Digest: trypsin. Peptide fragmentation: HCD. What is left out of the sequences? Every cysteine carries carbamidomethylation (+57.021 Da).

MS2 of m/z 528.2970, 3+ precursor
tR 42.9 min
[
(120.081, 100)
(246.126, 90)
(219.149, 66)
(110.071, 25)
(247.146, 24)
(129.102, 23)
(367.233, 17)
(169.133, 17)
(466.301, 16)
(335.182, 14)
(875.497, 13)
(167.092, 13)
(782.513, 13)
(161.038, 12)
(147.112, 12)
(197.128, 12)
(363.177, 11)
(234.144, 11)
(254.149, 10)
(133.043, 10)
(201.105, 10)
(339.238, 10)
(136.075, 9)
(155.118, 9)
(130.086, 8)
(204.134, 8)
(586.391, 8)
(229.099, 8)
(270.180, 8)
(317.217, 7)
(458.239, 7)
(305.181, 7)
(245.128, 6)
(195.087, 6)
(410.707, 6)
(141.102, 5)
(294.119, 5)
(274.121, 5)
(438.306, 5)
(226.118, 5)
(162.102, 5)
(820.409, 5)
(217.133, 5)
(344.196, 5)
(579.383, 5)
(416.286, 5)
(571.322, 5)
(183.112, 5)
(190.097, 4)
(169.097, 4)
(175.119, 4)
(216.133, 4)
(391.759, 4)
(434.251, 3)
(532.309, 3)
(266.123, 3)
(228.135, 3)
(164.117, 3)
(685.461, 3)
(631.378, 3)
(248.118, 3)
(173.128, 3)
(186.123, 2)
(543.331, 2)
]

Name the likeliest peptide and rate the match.
1) FVVPAGHPFVNIASK 99%

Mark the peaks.
110.07  H immonium
120.08  F immonium
129.10  y1-H2O
130.09  y1-NH3
147.11  y1
216.13  y2-H2O
219.15  a2
226.12  internal PAG
234.14  y2
247.15  b2
266.12  internal AGH
305.18  y3
344.20  internal PFV
363.18  internal PAGH
367.23  internal VVPA
458.24  internal PFVN
532.31  y5
543.33  a6
571.32  b6
631.38  y6
875.50  y8

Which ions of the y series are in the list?
y1, y2, y3, y5, y6 and y8.

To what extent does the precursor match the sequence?
Calculated m/z 528.2962 implies an error of +1.5 ppm.

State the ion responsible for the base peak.
The annotation at m/z 120.081 is F immonium, which stands for the immonium ion of phenylalanine.